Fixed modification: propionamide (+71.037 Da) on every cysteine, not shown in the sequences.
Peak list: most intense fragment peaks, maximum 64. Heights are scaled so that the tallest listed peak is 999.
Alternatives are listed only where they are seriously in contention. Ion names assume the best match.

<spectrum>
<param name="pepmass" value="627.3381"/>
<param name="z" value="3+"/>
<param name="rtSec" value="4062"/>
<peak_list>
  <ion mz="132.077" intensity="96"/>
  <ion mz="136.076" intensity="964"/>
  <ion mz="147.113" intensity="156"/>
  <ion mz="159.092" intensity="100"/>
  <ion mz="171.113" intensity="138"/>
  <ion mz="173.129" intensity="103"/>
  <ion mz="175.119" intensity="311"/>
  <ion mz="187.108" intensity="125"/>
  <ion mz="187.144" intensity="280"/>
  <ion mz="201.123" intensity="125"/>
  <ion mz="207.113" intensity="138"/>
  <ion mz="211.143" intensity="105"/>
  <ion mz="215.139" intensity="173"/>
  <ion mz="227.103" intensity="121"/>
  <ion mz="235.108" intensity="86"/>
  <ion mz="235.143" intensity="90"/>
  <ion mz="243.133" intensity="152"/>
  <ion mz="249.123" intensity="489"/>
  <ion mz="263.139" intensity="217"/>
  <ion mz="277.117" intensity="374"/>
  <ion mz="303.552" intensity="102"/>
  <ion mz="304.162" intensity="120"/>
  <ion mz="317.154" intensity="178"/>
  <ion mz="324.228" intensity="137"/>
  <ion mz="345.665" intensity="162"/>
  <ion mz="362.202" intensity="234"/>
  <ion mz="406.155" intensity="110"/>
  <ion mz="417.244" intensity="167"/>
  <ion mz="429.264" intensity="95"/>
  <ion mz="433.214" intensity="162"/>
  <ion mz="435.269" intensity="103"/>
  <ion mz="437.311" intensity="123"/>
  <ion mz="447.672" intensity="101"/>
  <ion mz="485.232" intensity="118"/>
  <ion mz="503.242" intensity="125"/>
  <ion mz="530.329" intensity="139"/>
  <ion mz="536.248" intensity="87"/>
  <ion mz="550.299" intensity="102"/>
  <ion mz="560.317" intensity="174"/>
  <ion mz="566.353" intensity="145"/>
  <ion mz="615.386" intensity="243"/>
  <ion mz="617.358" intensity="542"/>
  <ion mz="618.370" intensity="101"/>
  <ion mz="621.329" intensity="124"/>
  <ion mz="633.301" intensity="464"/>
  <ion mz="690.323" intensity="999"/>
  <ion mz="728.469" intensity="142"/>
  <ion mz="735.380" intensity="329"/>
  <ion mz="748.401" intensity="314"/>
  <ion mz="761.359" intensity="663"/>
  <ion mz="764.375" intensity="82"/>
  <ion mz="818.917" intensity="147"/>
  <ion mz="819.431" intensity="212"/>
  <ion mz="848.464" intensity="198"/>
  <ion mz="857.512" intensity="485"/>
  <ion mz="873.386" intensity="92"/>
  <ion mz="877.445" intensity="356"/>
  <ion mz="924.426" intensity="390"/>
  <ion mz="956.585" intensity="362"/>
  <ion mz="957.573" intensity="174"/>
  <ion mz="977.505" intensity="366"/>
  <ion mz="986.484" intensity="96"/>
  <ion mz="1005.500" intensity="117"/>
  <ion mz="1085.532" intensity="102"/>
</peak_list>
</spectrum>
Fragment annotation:
| m/z | ion |
|---|---|
| 690.323 | y6 |
| 136.076 | imm(Y) |
| 761.359 | y7 |
| 857.512 | b7 |
| 633.301 | y5 |
| 924.426 | y8 |
| 956.585 | b8 |
| 615.386 | b5 |
| 362.202 | y3 |
| 263.139 | internal-VY |
| 317.154 | y5++ |
| 215.139 | internal-LE-CO |
| 345.665 | y6++ |
| 147.113 | y1 |
| 243.133 | internal-LE |
| 566.353 | internal-PLLLE |
| 728.469 | b6 |
| 207.113 | internal-YA-CO |
| 324.228 | internal-PLL |
| 503.242 | y9-H2O++ |
| 621.329 | parent-H2O+++ |
| 437.311 | internal-PLLL |
| 211.143 | internal-PL |
| 429.264 | b7++ |
| 235.143 | internal-VY-CO |
| 536.248 | y4 |
| 235.108 | internal-YA |
Call: KYPLLLEVYAGPCSQK (99%)
Elemental formula: C87H138N20O24S | Calculated monoisotopic mass: 1878.9914 Da | Bond coverage: 10 of 15 | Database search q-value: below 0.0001 | From protein: Dipeptidyl peptidase 4 (DPP4, P81425) | Position in protein: 538-553 | Protein's organism: Bos taurus | Precursor neutral mass: 1878.992 Da | Order not shown by the fragments: K1-L5, S14-Q15
Likely co-fragmented peptide: LSNTSPEFQEMSLLER [z=3] - y1 175.119, b2 201.123, y2 304.162, y3 417.244, y4 530.329, y5 617.358, y6 748.401, y7 877.445, y8 1005.500

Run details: This one is from Bos taurus. Conditions of this sample: strain: German Holstein; material: kidney cortex and medulla; medium: total mixed ration, 15% crude protein. Proteolysis was carried out with trypsin. Analysis was carried out on Q Exactive HF.